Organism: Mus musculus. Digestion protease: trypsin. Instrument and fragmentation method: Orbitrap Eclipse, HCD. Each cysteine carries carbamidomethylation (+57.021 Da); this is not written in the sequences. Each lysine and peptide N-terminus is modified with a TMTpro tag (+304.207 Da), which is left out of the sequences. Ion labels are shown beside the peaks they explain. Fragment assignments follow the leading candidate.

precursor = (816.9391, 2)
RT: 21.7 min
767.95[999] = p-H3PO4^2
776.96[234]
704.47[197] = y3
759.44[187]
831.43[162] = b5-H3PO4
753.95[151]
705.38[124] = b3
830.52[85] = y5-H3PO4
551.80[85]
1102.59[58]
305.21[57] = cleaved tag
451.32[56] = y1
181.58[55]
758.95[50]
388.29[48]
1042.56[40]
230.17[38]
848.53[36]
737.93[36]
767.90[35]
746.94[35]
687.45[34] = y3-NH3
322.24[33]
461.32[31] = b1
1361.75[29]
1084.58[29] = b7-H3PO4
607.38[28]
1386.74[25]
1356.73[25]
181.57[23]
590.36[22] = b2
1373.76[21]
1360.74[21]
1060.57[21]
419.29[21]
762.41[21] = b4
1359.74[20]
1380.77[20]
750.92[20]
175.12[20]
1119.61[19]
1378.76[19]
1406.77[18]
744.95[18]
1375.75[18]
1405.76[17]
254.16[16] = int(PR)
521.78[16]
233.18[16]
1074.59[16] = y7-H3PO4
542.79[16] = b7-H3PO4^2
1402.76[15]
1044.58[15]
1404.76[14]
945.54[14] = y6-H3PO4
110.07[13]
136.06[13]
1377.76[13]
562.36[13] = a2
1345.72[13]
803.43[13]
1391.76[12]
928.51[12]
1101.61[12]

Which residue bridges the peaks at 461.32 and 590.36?
The residue matching the gap of 129.04 is glutamate (E), residue mass 129.04.

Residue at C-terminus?
Residue: lysine (K).

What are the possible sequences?
- REDGS(+79.97)PRK [0.99]

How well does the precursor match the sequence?
We calculate m/z 816.9394, so the error is -0.3 ppm.

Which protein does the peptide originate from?
USP6 N-terminal-like protein (Usp6nl, Q80XC3), residues 401 to 408.